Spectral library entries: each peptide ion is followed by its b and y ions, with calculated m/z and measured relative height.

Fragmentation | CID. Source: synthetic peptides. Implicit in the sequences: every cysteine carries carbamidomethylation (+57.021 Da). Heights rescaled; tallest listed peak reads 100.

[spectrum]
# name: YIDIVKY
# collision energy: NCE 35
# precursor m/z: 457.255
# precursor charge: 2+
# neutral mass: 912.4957
M/Z	INTENSITY	Annotation
182.081	13	y1
277.155	29	b2
310.176	7	y2
366.718	2	b6^2
392.182	9	b3
409.245	9	y3
505.266	6	b4
522.329	6	y4
604.334	16	b5
637.356	100	y5
732.429	13	b6
750.440	3	y6

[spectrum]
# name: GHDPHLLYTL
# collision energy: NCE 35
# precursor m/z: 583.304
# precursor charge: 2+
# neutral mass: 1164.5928
M/Z	INTENSITY	Annotation
195.088	9	b2
233.150	16	y2
310.115	18	b3
329.159	3	b6^2
385.701	16	b7^2
396.213	16	y3
467.233	56	b8^2
486.263	2	y8^2
509.297	60	y4
517.756	100	b9^2
544.226	9	b5
554.793	1	y9^2
622.381	4	y5
657.310	17	b6
759.440	3	y6
770.394	48	b7
856.493	33	y7
933.458	33	b8
971.520	12	y8
1034.505	2	b9

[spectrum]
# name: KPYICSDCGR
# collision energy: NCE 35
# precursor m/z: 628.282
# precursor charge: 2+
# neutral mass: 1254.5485
M/Z	INTENSITY	Annotation
226.155	17	b2
375.186	61	b6^2
377.634	6	y6^2
389.218	6	b3
392.171	94	y3
434.176	11	y7^2
502.302	22	b4
507.198	22	y4
515.708	17	y8^2
541.226	22	b9^2
564.234	100	y9^2
594.230	28	y5
662.333	6	b5
749.365	33	b6
754.261	78	y6
864.392	78	b7
867.345	78	y7
1024.423	11	b8
1030.408	78	y8
1081.444	28	b9
1127.461	83	y9

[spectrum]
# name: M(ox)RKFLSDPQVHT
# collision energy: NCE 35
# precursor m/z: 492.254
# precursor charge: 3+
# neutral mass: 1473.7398
M/Z	INTENSITY	Annotation
242.629	1	y4^2
257.124	8	y2
290.157	7	b4^2
291.156	11	y5^2
304.144	2	b2
346.699	10	b5^2
348.669	1	y6^2
356.193	6	y3
390.215	4	b6^2
392.185	2	y7^2
432.239	18	b3
447.729	100	b7^2
448.727	58	y8^2
484.251	36	y4
522.261	1	y9^2
560.284	9	b9^2
579.307	3	b4
581.304	47	y5
586.309	2	y10^2
609.819	29	b10^2
664.359	2	y11^2
678.348	16	b11^2
692.391	2	b5
696.331	3	y6
783.363	6	y7
894.450	5	b7